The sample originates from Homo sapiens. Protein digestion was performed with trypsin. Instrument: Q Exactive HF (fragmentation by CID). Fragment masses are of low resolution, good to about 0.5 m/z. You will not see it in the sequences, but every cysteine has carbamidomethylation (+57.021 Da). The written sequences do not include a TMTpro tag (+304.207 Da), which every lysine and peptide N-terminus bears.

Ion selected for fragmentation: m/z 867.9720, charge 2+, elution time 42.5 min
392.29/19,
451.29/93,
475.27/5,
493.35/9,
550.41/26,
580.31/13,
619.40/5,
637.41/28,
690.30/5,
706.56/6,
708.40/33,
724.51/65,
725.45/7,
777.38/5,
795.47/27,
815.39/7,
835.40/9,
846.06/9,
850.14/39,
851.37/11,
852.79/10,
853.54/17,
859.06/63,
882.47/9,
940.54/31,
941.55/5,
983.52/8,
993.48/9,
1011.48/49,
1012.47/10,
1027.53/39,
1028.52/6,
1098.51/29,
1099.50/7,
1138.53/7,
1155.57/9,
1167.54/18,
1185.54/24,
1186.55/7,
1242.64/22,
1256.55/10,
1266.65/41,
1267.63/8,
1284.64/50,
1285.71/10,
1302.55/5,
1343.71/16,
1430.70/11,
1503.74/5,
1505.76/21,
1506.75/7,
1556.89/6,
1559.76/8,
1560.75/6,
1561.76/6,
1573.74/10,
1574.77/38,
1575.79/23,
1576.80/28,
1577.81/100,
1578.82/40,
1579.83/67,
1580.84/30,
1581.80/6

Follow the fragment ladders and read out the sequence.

The uncharged mass of the precursor at m/z 867.9720 (2+) is 1733.929 Da.

Here is the y series, read from the C-terminus and starting from water plus a proton (19.018):
y1 451.29: +432.27 = K(+304.21)
y2 550.41: +99.12 = V
y3 637.41: +87.00 = S
y4 724.51: +87.10 = S
y5 853.54: +129.03 = E
y6 940.54: +87.00 = S
y7 1027.53: +86.99 = S
y8 1155.57: +128.04 = Q
y9 1242.64: +87.07 = S
y10 1343.71: +101.07 = T
Subtracting the last y ion from MH+: 391.23 = S with the terminal +304.21

b ladder as read from the N-terminus, with a proton (1.007) as the base:
b1 392.29: +391.28 = S with the terminal +304.21
b2 493.35: +101.06 = T
b3 580.31: +86.96 = S
b4 708.40: +128.09 = Q
b5 795.47: +87.07 = S
b6 882.47: +87.00 = S
b7 1011.48: +129.01 = E
b8 1098.51: +87.03 = S
b9 1185.54: +87.03 = S
b10 1284.64: +99.10 = V
Subtract the last b ion from the whole peptide (MH+, less water): 432.29 = K(+304.21)

Record: peptide STSQSSESSVK, matched; mass 1733.929 Da, calculated.

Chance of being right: 99%
Matched peaks: 392.29 (b1), 451.29 (y1), 475.27 (b2-H2O), 493.35 (b2), 550.41 (y2), 580.31 (b3), 619.40 (y3-H2O), 637.41 (y3), 690.30 (b4-H2O), 706.56 (y4-H2O), 708.40 (b4), 724.51 (y4), 725.45 (y4+i), 777.38 (b5-H2O), 795.47 (b5), 835.40 (y5-H2O), 853.54 (y5), 859.06 (prec-H2O^2), 882.47 (b6), 940.54 (y6), 941.55 (y6+i), 983.52 (a7), 993.48 (b7-H2O), 1011.48 (b7), 1012.47 (b7+i), 1027.53 (y7), 1028.52 (y7+i), 1098.51 (b8), 1099.50 (b8+i), 1138.53 (y8-NH3), 1155.57 (y8), 1167.54 (b9-H2O), 1185.54 (b9), 1186.55 (b9+i), 1242.64 (y9), 1266.65 (b10-H2O), 1284.64 (b10), 1285.71 (b10+i), 1343.71 (y10)